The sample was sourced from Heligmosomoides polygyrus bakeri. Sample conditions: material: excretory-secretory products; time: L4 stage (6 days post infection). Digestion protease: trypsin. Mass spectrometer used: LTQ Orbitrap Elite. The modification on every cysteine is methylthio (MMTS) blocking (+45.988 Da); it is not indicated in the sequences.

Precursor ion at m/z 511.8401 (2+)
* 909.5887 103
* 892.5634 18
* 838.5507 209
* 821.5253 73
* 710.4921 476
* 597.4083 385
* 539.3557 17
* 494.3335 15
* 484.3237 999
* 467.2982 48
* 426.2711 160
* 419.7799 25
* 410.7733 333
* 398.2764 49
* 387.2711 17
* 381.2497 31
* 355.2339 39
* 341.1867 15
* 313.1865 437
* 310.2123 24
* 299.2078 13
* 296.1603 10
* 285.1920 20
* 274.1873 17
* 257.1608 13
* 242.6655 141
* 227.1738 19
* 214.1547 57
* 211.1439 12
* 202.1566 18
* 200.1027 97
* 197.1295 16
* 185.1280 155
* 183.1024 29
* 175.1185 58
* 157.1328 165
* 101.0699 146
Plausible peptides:
  LAQLIPIVR (prob. 99%)
PTMs: none; Calculated mass: 1021.6648 Da; Protein match: PHA domain (php-1, G3C8V5); Residues: 197-205; Order not fixed by the main ion series: none
Ion assignments: 101.0699 Q immonium, 157.1328 a_2, 175.1185 y_1, 185.1280 b_2, 200.1027 int(AQ), 211.1439 int(IP), 227.1738 int(LI), 242.6655 y_4++, 257.1608 y_2-NH3, 274.1873 y_2, 285.1920 a_3, 296.1603 b_3-NH3, 299.2078 y_5++, 310.2123 int(PIV), 313.1865 b_3, 355.2339 int(QLI), 387.2711 y_3, 398.2764 a_4, 419.7799 y_7++, 426.2711 b_4, 467.2982 y_4-NH3, 484.3237 y_4, 539.3557 b_5, 597.4083 y_5, 710.4921 y_6, 821.5253 y_7-NH3, 838.5507 y_7, 892.5634 y_8-NH3, 909.5887 y_8